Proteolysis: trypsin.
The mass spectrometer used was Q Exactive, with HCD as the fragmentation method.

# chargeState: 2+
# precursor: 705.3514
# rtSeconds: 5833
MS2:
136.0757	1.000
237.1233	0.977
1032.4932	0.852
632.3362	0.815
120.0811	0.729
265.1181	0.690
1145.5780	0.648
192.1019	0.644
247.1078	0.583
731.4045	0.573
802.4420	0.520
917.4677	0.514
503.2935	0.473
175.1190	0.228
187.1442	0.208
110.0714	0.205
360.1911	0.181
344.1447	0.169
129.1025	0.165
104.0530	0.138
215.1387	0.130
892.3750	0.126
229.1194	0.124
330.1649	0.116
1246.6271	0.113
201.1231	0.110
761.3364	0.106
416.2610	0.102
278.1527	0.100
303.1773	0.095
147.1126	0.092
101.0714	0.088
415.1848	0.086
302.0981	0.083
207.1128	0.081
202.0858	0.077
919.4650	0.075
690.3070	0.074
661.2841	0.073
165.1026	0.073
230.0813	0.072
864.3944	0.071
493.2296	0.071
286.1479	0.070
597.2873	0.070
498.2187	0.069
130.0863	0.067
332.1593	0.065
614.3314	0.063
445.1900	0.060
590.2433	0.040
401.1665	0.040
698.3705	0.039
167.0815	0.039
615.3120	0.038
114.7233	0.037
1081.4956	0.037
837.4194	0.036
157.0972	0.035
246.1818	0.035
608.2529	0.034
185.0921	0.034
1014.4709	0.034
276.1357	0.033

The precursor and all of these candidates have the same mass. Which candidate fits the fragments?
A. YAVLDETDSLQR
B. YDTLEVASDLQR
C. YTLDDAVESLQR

YTLDDAVESLQR, labeled C. b and y ions matched in the spectrum: 6 for A, 6 for B and 14 for C.

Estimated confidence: 99%
Fragment ions:
175.12  y1
303.18  y2
416.26  y3
503.29  y4
632.34  y5
731.40  y6
802.44  y7
917.47  y8
1032.49  y9
1145.58  y10
1246.63  y11
265.12  b2
493.23  b4
608.25  b5
286.15  y2-NH3
614.33  y5-H2O
615.31  y5-NH3
247.11  b2-H2O
360.19  b3-H2O
590.24  b5-H2O
661.28  b6-H2O
237.12  a2
187.14  internal TL-CO
201.12  internal SL
215.14  internal TL
229.12  internal LD
302.10  internal DDA
330.16  internal TLD
344.14  internal LDD
401.17  internal DDAV
415.18  internal LDDA
445.19  internal TLDD
101.07  Q immonium
136.08  Y immonium